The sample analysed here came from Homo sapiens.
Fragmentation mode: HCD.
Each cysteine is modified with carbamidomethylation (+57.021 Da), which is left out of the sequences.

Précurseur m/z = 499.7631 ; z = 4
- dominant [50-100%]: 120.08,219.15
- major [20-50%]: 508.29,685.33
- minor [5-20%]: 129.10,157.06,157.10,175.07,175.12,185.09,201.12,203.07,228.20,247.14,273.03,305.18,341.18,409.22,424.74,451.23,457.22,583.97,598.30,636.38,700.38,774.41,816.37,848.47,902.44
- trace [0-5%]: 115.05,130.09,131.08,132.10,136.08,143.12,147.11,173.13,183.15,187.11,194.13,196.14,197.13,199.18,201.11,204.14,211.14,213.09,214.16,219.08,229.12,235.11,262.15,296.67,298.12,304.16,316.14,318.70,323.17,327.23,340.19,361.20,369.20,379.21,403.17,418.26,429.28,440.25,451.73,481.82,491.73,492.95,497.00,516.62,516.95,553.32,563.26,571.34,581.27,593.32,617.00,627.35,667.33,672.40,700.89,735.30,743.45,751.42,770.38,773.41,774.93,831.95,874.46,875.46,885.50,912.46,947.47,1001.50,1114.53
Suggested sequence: FVSDFGRPLEPDKVFSR (0.99)
PTMs: none | Chemical formula: C92H138N24O26 | Theoretical neutral mass: 1995.0214 Da | Explained intensity: 59% | Backbone bonds with an ion: 12 of 16 | Protein: Melanocortin-2 receptor accessory protein 2 (MRAP2, Q96G30) | Measured neutral mass: 1995.023 Da
Explained peaks: imm(F) 120.08; internal SD-CO 175.07; y1 175.12; internal PL-CO 183.15; internal PD-CO 185.09; internal VS 187.11; internal SD 203.07; internal PL 211.14; internal PD 213.09; a2 219.15; internal FS 235.11; b2 247.14; y2 262.15; y5 2+ 318.70; internal PLE 340.19; internal PDK 341.18; internal FGR 361.20; y3 409.22; y7 2+ 424.74; internal PDKV 440.25; y4 508.29; y13 3+ 516.62; y13 3+ isotope 516.95; y15 3+ 583.97; y16 3+ 617.00; y5 636.38; y12 2+ 700.89; y6 751.42; y13 2+ 774.41; y14 2+ 831.95; y7 848.47; y15 2+ 875.46